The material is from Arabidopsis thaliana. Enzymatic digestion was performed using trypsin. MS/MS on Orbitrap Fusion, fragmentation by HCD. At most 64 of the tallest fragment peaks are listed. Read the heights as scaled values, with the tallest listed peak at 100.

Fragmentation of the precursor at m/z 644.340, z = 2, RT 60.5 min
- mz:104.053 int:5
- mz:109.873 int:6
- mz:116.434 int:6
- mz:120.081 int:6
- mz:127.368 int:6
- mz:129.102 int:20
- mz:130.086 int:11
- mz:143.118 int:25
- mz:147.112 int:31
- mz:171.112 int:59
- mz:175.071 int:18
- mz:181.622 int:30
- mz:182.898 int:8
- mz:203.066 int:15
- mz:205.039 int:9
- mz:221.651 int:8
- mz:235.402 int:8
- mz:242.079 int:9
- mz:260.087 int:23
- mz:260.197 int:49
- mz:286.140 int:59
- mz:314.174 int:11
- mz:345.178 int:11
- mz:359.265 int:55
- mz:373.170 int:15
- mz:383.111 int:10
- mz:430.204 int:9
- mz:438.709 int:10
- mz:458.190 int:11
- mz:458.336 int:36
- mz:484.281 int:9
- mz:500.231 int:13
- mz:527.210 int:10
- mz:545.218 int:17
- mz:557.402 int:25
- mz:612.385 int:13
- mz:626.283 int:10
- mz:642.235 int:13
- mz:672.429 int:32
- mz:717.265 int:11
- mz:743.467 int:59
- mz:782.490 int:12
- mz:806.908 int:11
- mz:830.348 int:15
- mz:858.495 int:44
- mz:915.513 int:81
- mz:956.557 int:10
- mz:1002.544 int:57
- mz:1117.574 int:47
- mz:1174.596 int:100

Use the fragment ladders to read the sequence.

The uncharged mass of the precursor at m/z 644.340 (2+) is 1286.665 Da.

y-ion series, C-terminus onward, starting at 19.018 (water plus a proton):
y1 147.112: +128.094 = K
y2 260.197: +113.085 = L/I
y3 359.265: +99.068 = V
y4 458.336: +99.071 = V
y5 557.402: +99.066 = V
y6 672.429: +115.027 = D
y7 743.467: +71.038 = A
y8 858.495: +115.028 = D
y9 915.513: +57.018 = G
y10 1002.544: +87.031 = S
y11 1117.574: +115.030 = D
y12 1174.596: +57.022 = G
From the last y ion up to MH+: 113.08 = L/I

From a start of one proton (1.007), the b ions read from the N-terminal end:
b2 171.112: +170.105 = tentatively A + V, or G + L/I, order unknown
b3 286.140: +115.028 = D
b4 373.170: +87.030 = S
b6 545.218: +172.048 = tentatively D + G, order unknown
b? 830.348: +285.130 = tentatively E + R, or V + W, order unknown

Peptide: LGDSGDADVVVLK | calculated mass: 1286.672 Da. Caveat: nothing in these steps tells L from I.

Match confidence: almost certain, 99%
Labelled peaks: y1 = 147.112, y2 = 260.197, y3 = 359.265, y4 = 458.336, y5 = 557.402, y6 = 672.429, y7 = 743.467, y8 = 858.495, y9 = 915.513, y10 = 1002.544, y11 = 1117.574, y12 = 1174.596, b2 = 171.112, b3 = 286.140, b4 = 373.170, b6 = 545.218, b9 = 830.348, y1-H2O = 129.102, y1-NH3 = 130.086, b6-H2O = 527.210, a2 = 143.118, a4 = 345.178, DS-CO internal = 175.071, DS internal = 203.066, GDS-H2O internal = 242.079, GDS internal = 260.087, DVV internal = 314.174